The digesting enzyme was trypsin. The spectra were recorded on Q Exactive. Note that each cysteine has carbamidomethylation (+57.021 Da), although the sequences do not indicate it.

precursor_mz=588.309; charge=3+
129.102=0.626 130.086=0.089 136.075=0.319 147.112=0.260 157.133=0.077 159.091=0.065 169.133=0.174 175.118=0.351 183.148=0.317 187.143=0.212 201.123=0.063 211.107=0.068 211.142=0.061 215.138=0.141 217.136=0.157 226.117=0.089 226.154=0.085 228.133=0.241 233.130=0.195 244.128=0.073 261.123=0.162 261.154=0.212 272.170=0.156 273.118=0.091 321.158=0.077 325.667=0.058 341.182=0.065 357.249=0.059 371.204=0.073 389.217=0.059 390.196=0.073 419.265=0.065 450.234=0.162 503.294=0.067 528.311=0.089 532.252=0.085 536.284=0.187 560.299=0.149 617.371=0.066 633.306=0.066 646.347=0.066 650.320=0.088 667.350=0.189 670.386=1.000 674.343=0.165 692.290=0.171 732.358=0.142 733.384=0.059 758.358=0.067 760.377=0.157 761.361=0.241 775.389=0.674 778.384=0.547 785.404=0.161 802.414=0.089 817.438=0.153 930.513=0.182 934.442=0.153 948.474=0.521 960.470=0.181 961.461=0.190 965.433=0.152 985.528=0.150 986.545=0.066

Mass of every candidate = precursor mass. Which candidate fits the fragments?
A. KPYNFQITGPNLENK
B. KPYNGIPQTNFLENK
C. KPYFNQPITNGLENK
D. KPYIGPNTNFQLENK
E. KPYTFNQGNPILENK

KPYFNQPITNGLENK (C).

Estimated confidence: very strong, 99%
Fragment matches: 129.10 (y_1-H2O), 130.09 (y_1-NH3), 136.08 (Imm-Y), 147.11 (y_1), 226.15 (b_2), 244.13 (y_2-NH3), 261.15 (y_2), 273.12 (internal-TNG), 325.67 (b_5²⁺), 371.20 (b_3-H2O), 389.22 (b_3), 390.20 (y_3), 536.28 (b_4), 560.30 (y_5), 633.31 (b_5-NH3), 650.32 (b_5), 674.34 (y_6), 758.36 (y_7-NH3), 760.38 (b_6-H2O), 761.36 (b_6-NH3), 775.39 (y_7), 778.38 (b_6), 985.53 (y_9)